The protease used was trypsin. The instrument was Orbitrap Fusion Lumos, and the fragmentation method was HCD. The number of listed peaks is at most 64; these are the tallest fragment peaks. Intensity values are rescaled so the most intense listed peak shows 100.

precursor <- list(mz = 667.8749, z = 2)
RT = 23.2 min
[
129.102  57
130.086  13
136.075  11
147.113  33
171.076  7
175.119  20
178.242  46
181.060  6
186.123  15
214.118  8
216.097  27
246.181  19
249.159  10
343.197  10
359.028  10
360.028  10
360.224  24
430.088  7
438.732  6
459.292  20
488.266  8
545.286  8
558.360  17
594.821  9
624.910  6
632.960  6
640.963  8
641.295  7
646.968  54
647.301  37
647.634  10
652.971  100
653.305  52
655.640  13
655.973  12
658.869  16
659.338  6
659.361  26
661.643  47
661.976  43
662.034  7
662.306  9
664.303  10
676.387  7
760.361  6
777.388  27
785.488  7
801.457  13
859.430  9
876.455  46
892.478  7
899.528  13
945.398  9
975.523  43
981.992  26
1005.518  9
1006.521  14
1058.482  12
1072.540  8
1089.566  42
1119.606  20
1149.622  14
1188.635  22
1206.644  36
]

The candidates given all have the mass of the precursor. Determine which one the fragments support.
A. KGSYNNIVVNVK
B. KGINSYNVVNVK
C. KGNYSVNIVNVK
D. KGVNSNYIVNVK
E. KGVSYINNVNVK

It's A: KGSYNNIVVNVK.

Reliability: 99%
Ions assigned:
129.10: y1-H2O
876.46: b8
975.52: b9
1089.57: b10
1206.64: y11
147.11: y1
777.39: b7
659.36: prec-NH3++
360.22: y3
1188.64: b11
459.29: y4
246.18: y2
558.36: y5
658.87: prec-H2O++
186.12: b2
1149.62: y10
899.53: y8
130.09: y1-NH3
136.08: Y immonium
343.20: y3-NH3
664.30: b6
594.82: b11++
859.43: b8-NH3
488.27: b9++
1072.54: b10-NH3
214.12: VN internal
545.29: b10++
785.49: y7
760.36: b7-NH3
438.73: b8++